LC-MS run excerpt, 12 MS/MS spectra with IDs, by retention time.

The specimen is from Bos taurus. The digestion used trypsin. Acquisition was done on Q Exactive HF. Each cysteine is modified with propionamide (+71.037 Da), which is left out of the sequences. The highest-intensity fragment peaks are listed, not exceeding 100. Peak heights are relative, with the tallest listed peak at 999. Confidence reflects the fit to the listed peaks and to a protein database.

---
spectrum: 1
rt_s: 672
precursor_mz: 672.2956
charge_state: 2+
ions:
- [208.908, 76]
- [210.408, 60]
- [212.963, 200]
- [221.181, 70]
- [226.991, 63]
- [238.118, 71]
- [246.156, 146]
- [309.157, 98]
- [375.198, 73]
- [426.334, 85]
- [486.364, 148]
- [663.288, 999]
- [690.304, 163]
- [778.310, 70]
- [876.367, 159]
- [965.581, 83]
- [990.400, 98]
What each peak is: y2 at 246.156; y3 at 375.198; prec-18^2+ at 663.288; y6 at 690.304; y8 at 876.367
Top hit: QPGANGEGEEEAR [90%]
Modified residues: none; Monoisotopic mass: 1342.5749 Da; Matched intensity: 58%; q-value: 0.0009; Protein's organism: Bos taurus; Measured neutral mass: 1342.577 Da

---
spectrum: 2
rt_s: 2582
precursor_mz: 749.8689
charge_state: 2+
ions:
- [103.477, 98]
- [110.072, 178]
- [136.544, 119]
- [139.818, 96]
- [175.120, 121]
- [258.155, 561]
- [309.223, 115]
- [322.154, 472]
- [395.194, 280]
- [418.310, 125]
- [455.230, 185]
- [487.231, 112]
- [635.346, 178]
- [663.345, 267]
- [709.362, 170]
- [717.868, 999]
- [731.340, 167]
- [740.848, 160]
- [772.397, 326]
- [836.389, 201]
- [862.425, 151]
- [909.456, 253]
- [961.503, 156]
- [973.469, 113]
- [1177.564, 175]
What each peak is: H immonium at 110.072; y1 at 175.120; y2-64 at 258.155; y2 at 322.154; b4-18 at 395.194; y8-64^2+ at 455.230; y8^2+ at 487.231; a6 at 635.346; b6 at 663.345; prec-64^2+ at 717.868; y7-64 at 772.397; y7 at 836.389; b8 at 862.425; y8-64 at 909.456; b9 at 961.503; y8 at 973.469; b11 at 1177.564
Top hit: [Gln->pyro-Glu]-QISTLHAQVTDM[Oxidation]R [99%]
Modified residues: cyclisation to pyroglutamate on the N-terminus and oxidation on M12; Monoisotopic mass: 1497.7246 Da; Matched intensity: 82%; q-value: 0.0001; Measured neutral mass: 1497.723 Da

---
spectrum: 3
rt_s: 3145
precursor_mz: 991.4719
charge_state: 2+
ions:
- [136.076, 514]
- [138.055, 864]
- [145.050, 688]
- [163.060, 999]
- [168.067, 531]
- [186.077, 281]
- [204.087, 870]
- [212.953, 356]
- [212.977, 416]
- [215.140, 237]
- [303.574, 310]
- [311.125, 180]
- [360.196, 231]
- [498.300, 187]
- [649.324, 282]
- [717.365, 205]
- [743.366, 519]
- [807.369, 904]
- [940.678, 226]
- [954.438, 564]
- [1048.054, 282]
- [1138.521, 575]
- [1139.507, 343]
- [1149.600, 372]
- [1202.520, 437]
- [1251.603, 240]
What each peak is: Y immonium at 136.076; b2 at 215.140; b3-18 at 360.196; b6-18 at 649.324; y7-64 at 743.366; y7 at 807.369; y8 at 954.438; y10-64 at 1138.521; y10 at 1202.520; y11-64 at 1251.603
Top hit: LTYSTTLTM[Oxidation]FPSTNNM[Oxidation]K [90%]
Modified residues: oxidation on M9 and oxidation on M16; Monoisotopic mass: 1980.9173 Da; Matched intensity: 39%; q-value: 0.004; Measured neutral mass: 1980.929 Da

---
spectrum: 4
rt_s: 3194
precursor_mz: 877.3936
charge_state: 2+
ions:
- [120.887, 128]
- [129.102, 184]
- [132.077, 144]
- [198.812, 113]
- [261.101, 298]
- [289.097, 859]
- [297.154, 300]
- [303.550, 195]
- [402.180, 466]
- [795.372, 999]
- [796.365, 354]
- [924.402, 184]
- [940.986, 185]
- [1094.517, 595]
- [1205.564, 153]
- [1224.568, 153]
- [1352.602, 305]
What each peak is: y1-18 at 129.102; a2 at 261.101; b2 at 289.097; b3 at 402.180; y6 at 795.372; y7 at 924.402; y9 at 1094.517; y11 at 1352.602
Top hit: NCLEEGLEPTCFEK [90%]
Modified residues: only the fixed ones; Monoisotopic mass: 1752.7699 Da; Matched intensity: 69%; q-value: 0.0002; Protein's organism: Bos taurus; Measured neutral mass: 1752.773 Da

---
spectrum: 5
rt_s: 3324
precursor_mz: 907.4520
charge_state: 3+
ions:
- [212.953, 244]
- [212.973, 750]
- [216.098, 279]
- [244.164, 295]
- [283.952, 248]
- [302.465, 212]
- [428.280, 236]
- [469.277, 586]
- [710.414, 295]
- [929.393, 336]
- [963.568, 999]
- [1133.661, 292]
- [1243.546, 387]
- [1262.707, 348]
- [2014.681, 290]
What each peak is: internal-SQ at 216.098; y2 at 244.164; y4 at 469.277; y6 at 710.414; b8 at 929.393; y9 at 963.568; y11 at 1133.661; b11 at 1243.546; y12 at 1262.707
Top hit: AREDNDLDSQVSQEGLGPVLQPQPK [90%]
Modified residues: none; Monoisotopic mass: 2719.3413 Da; Matched intensity: 66%; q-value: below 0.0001; Protein's organism: Bos taurus; Measured neutral mass: 2719.334 Da

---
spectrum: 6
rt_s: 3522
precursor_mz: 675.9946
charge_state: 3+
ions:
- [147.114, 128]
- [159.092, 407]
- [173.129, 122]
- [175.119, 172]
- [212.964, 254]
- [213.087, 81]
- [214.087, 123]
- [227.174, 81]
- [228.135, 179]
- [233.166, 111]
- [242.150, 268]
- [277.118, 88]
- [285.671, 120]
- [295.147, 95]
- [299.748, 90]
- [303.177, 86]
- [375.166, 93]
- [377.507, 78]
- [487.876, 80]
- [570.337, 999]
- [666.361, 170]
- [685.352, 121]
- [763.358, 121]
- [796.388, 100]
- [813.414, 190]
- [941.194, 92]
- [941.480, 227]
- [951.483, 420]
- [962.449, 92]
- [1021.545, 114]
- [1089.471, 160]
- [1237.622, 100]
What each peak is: y1 at 175.119; internal-DP at 213.087; b2 at 242.150; y5^2+ at 285.671; y2 at 303.177; y5 at 570.337; y7-17 at 796.388; y7 at 813.414; y9 at 941.480
Top hit: LQEYGSIFM[Oxidation]GAQDPGLQR [90%]
Modified residues: oxidation on M9; Monoisotopic mass: 2024.9626 Da; Matched intensity: 40%; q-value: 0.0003; Protein's organism: Bos taurus; Measured neutral mass: 2024.962 Da

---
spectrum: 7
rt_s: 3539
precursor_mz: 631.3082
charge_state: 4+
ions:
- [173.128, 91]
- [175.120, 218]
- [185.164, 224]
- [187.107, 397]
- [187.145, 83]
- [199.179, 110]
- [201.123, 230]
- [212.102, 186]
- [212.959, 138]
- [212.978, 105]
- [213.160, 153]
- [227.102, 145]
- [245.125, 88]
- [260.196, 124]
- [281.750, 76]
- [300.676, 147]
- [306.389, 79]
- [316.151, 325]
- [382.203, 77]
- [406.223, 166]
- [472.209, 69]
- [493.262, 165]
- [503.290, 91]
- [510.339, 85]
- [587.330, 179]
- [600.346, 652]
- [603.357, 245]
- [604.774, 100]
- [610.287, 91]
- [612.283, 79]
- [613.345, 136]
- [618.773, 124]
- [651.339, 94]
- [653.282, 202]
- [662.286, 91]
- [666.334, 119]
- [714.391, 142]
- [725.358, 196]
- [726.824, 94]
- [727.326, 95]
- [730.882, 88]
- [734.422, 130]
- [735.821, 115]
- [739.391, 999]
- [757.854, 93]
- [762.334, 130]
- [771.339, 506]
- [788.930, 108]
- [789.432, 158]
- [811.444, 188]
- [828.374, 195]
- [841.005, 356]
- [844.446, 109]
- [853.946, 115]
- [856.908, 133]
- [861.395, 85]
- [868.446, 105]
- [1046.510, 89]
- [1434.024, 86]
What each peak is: y1 at 175.120; y5^2+ at 300.676; y7^2+ at 406.223; y4 at 503.290; y5 at 600.346; b12^2+ at 618.773; b13-18^2+ at 653.282; b13^2+ at 662.286; y6 at 714.391; b14-18^2+ at 726.824; b14-18^2+ isotope at 727.326; b14^2+ at 735.821; b15-18^2+ at 762.334; b15^2+ at 771.339; y7 at 811.444; y16-18^2+ at 853.946; y8 at 868.446
Top hit: EDPDRAGGHGPFSFALGPNPTVQR [90%]
Modified residues: none; Monoisotopic mass: 2521.2098 Da; Matched intensity: 32%; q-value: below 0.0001; Protein's organism: Bos taurus; Measured neutral mass: 2521.204 Da

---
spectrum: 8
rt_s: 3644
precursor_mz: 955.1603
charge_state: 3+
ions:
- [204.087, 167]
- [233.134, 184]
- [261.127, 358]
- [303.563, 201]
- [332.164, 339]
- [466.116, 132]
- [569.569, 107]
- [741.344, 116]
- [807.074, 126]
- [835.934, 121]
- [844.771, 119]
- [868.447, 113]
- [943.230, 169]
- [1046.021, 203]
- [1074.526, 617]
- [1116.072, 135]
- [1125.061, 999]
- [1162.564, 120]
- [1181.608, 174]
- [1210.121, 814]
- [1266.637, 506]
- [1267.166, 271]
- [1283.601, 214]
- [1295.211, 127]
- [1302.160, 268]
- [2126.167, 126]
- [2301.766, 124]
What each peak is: a2 at 233.134; b2 at 261.127; b3 at 332.164; y15^2+ at 835.934; y24^3+ at 844.771; y25^3+ at 868.447; y19^2+ at 1046.021; y20^2+ at 1074.526; y21-18^2+ at 1116.072; y21^2+ at 1125.061; y22^2+ at 1181.608; y23^2+ at 1210.121; y24^2+ at 1266.637; y25^2+ at 1302.160
Top hit: M[Oxidation]LALGITGPEGHELSRPEAVEAEATLR [90%]
Modified residues: oxidation on M1; Monoisotopic mass: 2862.4546 Da; Matched intensity: 71%; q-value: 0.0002; Protein's organism: Bos taurus; Measured neutral mass: 2862.459 Da

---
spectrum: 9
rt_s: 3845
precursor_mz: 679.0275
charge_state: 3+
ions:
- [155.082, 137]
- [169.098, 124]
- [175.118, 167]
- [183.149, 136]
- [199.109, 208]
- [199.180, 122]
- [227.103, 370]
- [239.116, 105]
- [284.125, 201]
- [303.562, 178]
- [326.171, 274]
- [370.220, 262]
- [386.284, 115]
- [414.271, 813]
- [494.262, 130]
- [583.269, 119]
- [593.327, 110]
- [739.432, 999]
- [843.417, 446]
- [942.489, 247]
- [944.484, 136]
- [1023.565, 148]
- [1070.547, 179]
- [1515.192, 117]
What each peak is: internal-GP at 155.082; internal-PA at 169.098; internal-PE-28 at 199.109; internal-PE at 227.103; internal-GPE at 284.125; internal-PLD at 326.171; y7^2+ at 370.220; y4 at 414.271; internal-PLDPA at 494.262; b6 at 583.269; internal-PLDPAV at 593.327; y7 at 739.432; b8 at 843.417; b9 at 942.489; b11 at 1070.547
Top hit: AVGMHSFLVAGPEPLDPAVK [90%]
Modified residues: none; Monoisotopic mass: 2034.0608 Da; Matched intensity: 79%; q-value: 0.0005; Protein's organism: Bos taurus; Measured neutral mass: 2034.061 Da

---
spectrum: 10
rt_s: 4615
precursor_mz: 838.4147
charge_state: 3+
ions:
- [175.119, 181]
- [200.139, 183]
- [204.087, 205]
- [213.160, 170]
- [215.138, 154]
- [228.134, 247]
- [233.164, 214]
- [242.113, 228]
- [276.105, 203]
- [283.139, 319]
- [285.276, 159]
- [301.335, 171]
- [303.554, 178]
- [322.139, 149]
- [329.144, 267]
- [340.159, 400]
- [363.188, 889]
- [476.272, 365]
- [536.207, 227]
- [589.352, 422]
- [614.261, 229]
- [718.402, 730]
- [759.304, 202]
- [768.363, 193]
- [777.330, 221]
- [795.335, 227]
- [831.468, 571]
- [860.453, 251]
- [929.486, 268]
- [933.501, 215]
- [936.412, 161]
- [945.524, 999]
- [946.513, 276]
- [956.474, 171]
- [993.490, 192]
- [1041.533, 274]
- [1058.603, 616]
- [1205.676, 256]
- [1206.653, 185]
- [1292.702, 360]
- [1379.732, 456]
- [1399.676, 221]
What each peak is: internal-LN-28 at 200.139; internal-LN at 228.134; b3-18 at 242.113; internal-PGQ at 283.139; internal-SSF at 322.139; b4-18 at 329.144; internal-GPGQ at 340.159; y3 at 363.188; y4 at 476.272; y5 at 589.352; b7-18 at 614.261; y6 at 718.402; b8-18 at 777.330; b8 at 795.335; y7 at 831.468; y8 at 945.524; y9 at 1058.603; y10 at 1205.676; y11 at 1292.702; y12 at 1379.732
Top hit: GTTSGPMYGPGQSSFLNIELISEK [90%]
Modified residues: none; Monoisotopic mass: 2512.2156 Da; Matched intensity: 65%; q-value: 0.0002; Protein's organism: Bos taurus; Measured neutral mass: 2512.222 Da

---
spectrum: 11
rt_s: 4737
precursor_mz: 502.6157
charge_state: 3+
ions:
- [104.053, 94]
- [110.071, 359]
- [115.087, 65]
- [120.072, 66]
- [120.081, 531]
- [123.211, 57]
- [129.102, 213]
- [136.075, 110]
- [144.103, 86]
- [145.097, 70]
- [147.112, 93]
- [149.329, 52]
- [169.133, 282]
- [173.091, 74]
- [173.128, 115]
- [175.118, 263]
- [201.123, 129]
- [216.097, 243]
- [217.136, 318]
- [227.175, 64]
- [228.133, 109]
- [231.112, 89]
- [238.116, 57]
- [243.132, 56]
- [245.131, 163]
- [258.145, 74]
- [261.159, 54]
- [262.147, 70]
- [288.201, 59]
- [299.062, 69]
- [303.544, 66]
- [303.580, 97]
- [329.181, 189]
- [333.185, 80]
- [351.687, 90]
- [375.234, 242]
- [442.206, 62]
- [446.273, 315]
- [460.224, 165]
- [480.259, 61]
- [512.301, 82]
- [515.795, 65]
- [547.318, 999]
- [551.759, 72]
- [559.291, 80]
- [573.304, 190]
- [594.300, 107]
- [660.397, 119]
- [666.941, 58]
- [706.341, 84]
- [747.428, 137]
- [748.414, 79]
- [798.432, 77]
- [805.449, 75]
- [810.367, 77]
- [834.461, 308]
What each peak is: M immonium at 104.053; internal-TA-28 at 145.097; internal-TA at 173.091; internal-SI-28 at 173.128; y1 at 175.118; internal-SI at 201.123; internal-SQ at 216.097; a2 at 217.136; b2 at 245.131; y2 at 288.201; internal-SQI at 329.181; y3 at 375.234; b4-18 at 442.206; y4 at 446.273; b4 at 460.224; y5 at 547.318; b5 at 573.304; y6 at 660.397; y7 at 747.428; y8 at 834.461
Top hit: LMSQIVSSITASLR [99%]
Modified residues: none; Monoisotopic mass: 1504.8283 Da; Matched intensity: 53%; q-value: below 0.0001; Measured neutral mass: 1504.825 Da

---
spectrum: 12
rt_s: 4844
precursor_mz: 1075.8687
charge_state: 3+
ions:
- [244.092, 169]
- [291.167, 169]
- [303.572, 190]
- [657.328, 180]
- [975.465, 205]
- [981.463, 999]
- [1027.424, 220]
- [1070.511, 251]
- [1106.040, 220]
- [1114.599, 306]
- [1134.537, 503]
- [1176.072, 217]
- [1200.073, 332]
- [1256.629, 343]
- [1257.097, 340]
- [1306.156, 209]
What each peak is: internal-NE at 244.092; y3 at 291.167; y11^2+ at 657.328; y19^2+ at 1070.511; y20^2+ at 1106.040; y21^2+ at 1134.537; y22^2+ at 1200.073; y23^2+ at 1256.629; y24^2+ at 1306.156
Top hit: LGIPM[Oxidation]SVLMGANIANEVADEKFCETTIGSK [90%]
Modified residues: oxidation on M5; Monoisotopic mass: 3224.5767 Da; Matched intensity: 49%; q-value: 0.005; Protein's organism: Bos taurus; Measured neutral mass: 3224.584 Da